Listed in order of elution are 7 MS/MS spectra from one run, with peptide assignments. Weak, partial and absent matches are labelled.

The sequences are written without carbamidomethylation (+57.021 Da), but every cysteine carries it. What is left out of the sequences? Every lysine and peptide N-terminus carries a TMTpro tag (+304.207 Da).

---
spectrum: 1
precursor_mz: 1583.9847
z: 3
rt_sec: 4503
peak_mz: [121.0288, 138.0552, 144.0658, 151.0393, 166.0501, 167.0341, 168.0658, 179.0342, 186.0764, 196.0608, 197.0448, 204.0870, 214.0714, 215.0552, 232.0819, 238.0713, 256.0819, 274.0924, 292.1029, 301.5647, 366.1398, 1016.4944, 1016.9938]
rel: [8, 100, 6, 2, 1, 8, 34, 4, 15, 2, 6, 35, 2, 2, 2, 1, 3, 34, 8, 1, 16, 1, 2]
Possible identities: no reliable match

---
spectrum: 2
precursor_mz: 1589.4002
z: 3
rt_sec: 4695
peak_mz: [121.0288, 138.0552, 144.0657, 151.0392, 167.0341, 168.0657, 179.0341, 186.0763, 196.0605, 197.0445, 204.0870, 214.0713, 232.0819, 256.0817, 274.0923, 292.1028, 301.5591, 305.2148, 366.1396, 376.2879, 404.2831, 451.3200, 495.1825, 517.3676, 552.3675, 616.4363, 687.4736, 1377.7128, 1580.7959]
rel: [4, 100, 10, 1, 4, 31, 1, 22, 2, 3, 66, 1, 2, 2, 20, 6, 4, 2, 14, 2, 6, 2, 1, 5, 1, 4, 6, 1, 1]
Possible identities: no reliable match

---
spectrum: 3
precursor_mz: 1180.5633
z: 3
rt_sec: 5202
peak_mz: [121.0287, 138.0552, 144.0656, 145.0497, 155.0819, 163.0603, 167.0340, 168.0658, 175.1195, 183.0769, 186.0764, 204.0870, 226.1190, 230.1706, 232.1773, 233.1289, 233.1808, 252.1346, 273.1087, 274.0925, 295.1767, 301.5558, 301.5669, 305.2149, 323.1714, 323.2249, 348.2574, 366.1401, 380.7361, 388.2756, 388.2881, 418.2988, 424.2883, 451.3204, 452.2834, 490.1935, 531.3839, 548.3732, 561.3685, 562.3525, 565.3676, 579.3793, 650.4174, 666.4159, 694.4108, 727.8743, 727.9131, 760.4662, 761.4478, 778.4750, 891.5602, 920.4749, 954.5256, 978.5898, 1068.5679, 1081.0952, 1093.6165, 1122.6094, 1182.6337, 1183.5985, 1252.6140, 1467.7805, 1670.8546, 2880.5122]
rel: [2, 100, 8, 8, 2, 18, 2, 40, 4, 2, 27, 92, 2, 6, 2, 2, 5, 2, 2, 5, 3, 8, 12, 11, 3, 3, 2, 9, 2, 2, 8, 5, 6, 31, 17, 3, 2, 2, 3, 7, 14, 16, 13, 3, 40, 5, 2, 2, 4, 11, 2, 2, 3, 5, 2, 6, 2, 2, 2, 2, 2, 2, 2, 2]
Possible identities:
1) FLEPYNDSIQAQK plus an N-glycan near 1378 Da; its composition is open: 90%
Peak assignments:
138.0552,HexNAc fragment
144.0656,HexNAc fragment
168.0658,HexNAc-2H2O
186.0764,HexNAc-H2O
204.0870,HexNAc
305.2149,tag ion
366.1401,HexHexNAc
424.2883,a1
451.3204,y1
452.2834,b1
490.1935,int PYND
561.3685,y2-H2O
562.3525,y2-NH3
565.3676,b2
579.3793,y2
650.4174,y3
666.4159,a3
694.4108,b3
760.4662,y4-H2O
761.4478,y4-NH3
778.4750,y4
891.5602,y5
954.5256,b5
978.5898,y6
1068.5679,b6
1081.0952,Y0(2+)
1093.6165,y7
1182.6337,Y1(2+)
1183.5985,b7
1252.6140,b8-H2O
1467.7805,y10

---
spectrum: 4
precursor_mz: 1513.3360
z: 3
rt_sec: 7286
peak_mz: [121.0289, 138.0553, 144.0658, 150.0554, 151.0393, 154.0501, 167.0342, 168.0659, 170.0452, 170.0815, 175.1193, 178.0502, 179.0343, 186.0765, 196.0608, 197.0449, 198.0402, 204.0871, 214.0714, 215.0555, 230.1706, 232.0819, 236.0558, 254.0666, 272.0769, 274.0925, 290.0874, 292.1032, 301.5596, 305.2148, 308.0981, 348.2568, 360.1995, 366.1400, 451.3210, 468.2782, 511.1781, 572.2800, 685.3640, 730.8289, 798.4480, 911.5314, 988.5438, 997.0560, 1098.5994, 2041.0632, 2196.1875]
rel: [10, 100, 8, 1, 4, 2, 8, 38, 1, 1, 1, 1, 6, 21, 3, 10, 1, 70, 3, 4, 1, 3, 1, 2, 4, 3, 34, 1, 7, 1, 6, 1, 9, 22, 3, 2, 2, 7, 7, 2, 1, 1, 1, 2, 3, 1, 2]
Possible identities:
1) YTGN[+2544.8730]ASALLILPDQGR: 90%
Peak assignments:
138.0553,HexNAc fragment
144.0658,HexNAc fragment
168.0659,HexNAc-2H2O
175.1193,y1
186.0765,HexNAc-H2O
204.0871,HexNAc
274.0925,NeuAc-H2O
290.0874,NeuGc-H2O
292.1032,NeuAc
305.2148,tag ion
308.0981,NeuGc
360.1995,y3
366.1400,HexHexNAc
468.2782,b1
572.2800,y5
685.3640,y6
798.4480,y7
911.5314,y8
997.0560,Y0(2+)
1098.5994,Y1(2+)
2196.1875,Y1

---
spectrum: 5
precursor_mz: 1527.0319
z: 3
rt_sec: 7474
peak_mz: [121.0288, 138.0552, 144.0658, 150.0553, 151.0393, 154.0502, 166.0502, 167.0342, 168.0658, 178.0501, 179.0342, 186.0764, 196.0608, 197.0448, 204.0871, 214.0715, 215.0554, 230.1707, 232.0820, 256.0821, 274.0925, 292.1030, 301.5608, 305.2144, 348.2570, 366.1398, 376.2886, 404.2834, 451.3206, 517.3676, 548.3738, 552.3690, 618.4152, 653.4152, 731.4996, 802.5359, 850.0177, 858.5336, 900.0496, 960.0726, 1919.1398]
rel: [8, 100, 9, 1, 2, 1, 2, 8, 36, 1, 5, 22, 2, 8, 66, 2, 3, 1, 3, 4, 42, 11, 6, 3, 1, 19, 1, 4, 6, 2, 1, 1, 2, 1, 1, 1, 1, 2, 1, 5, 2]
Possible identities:
1) VLTLAN[+2861.0001]FTTK via the M+2 peak: 90%
Peak assignments:
138.0552,HexNAc fragment
144.0658,HexNAc fragment
168.0658,HexNAc-2H2O
186.0764,HexNAc-H2O
204.0871,HexNAc
274.0925,NeuAc-H2O
292.1030,NeuAc
305.2144,tag ion
366.1398,HexHexNAc
376.2886,a1
404.2834,b1
451.3206,y1
517.3676,b2
552.3690,y2
618.4152,b3
653.4152,y3
731.4996,b4
802.5359,b5
858.5336,Y0(2+)
960.0726,Y1(2+)
1919.1398,Y1

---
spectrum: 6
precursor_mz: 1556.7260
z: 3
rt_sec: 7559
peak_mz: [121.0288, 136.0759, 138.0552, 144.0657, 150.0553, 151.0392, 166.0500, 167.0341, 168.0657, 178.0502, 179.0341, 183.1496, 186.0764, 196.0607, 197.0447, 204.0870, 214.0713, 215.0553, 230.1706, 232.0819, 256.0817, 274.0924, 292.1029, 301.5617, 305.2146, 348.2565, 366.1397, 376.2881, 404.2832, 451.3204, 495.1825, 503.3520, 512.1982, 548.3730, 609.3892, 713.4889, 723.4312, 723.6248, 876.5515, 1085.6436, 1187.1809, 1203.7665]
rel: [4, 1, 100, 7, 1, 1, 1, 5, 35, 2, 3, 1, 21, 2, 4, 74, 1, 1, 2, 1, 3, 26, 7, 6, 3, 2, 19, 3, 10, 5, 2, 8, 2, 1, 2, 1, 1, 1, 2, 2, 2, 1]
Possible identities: unknown

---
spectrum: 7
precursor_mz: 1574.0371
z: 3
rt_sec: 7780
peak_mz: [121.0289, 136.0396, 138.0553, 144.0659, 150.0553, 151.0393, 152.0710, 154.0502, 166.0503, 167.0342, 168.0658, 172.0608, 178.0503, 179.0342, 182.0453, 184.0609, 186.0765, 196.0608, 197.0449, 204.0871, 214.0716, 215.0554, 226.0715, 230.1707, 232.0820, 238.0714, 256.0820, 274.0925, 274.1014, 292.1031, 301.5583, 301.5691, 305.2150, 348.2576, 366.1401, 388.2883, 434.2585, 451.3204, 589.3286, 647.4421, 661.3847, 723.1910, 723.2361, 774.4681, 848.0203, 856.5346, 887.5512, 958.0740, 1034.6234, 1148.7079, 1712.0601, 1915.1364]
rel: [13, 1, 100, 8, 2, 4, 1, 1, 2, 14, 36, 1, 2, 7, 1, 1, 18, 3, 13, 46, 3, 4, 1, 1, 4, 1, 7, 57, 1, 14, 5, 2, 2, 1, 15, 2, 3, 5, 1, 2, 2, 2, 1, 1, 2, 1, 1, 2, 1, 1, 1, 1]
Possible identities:
1) ELNILFLNK with an N-glycan of about 3007 Da, composition not settled, taking the precursor as the M+1 isotope peak: 90%
Peak assignments:
138.0553,HexNAc fragment
144.0659,HexNAc fragment
168.0658,HexNAc-2H2O
186.0765,HexNAc-H2O
204.0871,HexNAc
274.0925,NeuAc-H2O
292.1031,NeuAc
305.2150,tag ion
366.1401,HexHexNAc
434.2585,b1
451.3204,y1
661.3847,b3
774.4681,b4
856.5346,Y0(2+)
887.5512,b5
958.0740,Y1(2+)
1034.6234,b6
1148.7079,y7-NH3
1712.0601,Y0
1915.1364,Y1

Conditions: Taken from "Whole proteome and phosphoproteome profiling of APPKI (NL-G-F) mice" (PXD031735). Sample origin: Mus musculus. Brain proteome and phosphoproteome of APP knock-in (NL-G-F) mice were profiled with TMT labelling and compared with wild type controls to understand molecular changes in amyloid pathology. Sample conditions: material: brain. The peptides result from digestion with trypsin. The instrument in this experiment was Q Exactive HF; ions were fragmented by HCD.